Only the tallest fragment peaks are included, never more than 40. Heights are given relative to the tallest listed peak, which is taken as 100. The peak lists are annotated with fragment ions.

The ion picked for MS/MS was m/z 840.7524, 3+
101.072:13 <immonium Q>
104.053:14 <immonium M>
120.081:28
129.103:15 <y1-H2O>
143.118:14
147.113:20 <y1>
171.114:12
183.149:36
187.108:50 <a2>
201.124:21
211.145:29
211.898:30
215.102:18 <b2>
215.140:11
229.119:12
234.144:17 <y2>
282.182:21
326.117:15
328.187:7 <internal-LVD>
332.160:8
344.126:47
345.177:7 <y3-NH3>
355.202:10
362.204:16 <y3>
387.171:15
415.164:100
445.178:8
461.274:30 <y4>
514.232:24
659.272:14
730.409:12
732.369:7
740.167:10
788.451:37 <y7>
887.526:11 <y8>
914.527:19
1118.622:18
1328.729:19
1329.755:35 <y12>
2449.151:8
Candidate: DVPSM[Oxidation]EVDSSQELSLVDVLVQSK (90%)
Mods: oxidation on M5; Formula: C106H178N26O42S; Monoisotopic mass: 2519.2313 Da; Share of listed intensity explained: 35%; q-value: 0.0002

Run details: Taxon: Bacillus subtilis subsp. subtilis str. 168. The sample: strain: 168. Protein cleavage by trypsin. Data acquired on Q Exactive.